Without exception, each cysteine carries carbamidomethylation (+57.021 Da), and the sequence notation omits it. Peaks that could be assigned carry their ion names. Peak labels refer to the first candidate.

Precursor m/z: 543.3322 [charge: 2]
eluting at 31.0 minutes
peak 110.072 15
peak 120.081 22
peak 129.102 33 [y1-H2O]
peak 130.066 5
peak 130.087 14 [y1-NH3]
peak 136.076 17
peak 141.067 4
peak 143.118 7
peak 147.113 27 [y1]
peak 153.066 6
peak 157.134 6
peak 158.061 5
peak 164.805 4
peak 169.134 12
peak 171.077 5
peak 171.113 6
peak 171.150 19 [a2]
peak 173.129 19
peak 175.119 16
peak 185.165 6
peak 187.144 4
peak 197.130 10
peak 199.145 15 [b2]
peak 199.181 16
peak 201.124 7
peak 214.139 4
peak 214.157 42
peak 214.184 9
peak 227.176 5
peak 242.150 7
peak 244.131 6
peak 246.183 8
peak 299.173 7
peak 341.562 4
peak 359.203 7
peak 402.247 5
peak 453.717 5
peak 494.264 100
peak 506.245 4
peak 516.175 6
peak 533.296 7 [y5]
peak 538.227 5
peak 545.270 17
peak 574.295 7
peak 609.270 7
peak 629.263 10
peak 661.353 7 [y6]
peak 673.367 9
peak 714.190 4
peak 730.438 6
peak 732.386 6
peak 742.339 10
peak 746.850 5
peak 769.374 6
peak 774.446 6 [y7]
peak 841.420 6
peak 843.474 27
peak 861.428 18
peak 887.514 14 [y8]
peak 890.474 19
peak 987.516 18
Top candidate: VVIIQGDITK (90%)
Modifications: none | Elemental formula: C49H88N12O15 | Theoretical neutral mass: 1084.6492 Da | Intensity explained: 19% | Bonds covered: 5 of 9 | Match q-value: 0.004 | Taxon: Danio rerio | Residues the ladder does not order: G6-T9

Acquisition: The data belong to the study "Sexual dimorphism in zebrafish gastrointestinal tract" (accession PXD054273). The sample is from Danio rerio. Experimental condition: material: gastrointestinal tract. The enzyme used for digestion was trypsin. Measured on Q Exactive HF (HCD).